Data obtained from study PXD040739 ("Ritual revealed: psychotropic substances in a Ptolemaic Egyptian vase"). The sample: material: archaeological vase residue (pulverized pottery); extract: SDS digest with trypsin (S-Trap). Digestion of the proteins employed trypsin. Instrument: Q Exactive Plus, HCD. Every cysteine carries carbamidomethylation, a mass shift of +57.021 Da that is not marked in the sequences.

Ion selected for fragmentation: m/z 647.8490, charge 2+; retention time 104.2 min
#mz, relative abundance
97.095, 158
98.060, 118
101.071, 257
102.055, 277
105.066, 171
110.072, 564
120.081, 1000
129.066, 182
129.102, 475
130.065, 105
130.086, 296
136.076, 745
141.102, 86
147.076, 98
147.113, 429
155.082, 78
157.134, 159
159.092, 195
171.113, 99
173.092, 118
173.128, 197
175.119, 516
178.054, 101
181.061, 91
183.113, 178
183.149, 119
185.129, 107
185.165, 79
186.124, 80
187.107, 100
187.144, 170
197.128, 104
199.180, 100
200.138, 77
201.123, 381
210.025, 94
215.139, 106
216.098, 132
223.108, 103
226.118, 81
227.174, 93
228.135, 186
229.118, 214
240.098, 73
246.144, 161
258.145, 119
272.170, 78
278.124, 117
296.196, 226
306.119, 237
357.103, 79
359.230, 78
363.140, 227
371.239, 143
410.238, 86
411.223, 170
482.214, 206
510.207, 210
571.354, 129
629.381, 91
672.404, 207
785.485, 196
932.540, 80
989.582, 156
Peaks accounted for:
y1	175.119
y3	371.239
y5	571.354
y6	672.404
y7	785.485
y9	989.582
b3	306.119
b4	363.140
b5	510.207
a3	278.124
a5	482.214
immonium Q	101.071
immonium H	110.072
immonium F	120.081
ID: [Gln->pyro-Glu]-QGHGFLTSLPVR 0.99
Modifications: cyclisation to pyroglutamate on the N-terminus | Theoretical neutral mass: 1293.6830 Da | Precursor mass error: +0.4 ppm | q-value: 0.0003 | Order not fixed by the main ion series: Q1-H3, S8-L9, P10-V11